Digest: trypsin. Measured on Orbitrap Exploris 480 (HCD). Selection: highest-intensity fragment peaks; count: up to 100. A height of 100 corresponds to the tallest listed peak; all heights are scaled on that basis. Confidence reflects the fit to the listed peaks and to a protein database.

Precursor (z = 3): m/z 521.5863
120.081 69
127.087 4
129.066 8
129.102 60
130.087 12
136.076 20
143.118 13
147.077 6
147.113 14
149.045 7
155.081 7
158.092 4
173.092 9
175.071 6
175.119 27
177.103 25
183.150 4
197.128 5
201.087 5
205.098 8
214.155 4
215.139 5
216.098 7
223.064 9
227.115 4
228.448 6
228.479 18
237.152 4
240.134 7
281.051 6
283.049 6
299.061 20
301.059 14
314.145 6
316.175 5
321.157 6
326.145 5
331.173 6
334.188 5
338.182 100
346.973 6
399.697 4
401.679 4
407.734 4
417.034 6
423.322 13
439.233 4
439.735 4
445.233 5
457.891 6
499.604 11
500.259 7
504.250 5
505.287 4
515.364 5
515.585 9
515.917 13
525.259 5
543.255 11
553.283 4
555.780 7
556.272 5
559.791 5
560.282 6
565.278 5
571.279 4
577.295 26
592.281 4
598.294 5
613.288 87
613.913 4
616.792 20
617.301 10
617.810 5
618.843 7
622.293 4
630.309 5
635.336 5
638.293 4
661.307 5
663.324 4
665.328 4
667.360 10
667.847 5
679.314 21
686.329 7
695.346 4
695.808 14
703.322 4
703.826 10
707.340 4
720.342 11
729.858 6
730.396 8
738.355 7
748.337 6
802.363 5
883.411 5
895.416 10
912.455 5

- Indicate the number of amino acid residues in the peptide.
  It has 14 residues.

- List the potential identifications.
  SSRFSGGFGARDYR (prob. 0.99)

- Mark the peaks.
  y1: 175.119
y2: 338.182
y10^2: 543.255
y11^2: 616.792
y13^2: 738.355
b2: 175.071
b3: 331.173
b5: 565.278
b6: 622.293
b7: 679.314
b9: 883.411
b11^2: 555.780
b12^2: 613.288
y1-17: 158.092
y2-17: 321.157
y4-17: 592.281
y5-17: 663.324
y6-17: 720.342
y12-17^2: 686.329
y13-17^2: 729.858
b3-17: 314.145
b7-18: 661.307
a2: 147.077
prec-18^3: 515.585
prec-17^3: 515.917
internal-GA: 129.066
internal-GF-28: 177.103
internal-GF: 205.098
immonium F: 120.081
immonium Y: 136.076

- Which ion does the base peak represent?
  m/z 338.182 is due to y2, that is, the last 2 residues (YR), charge 1+.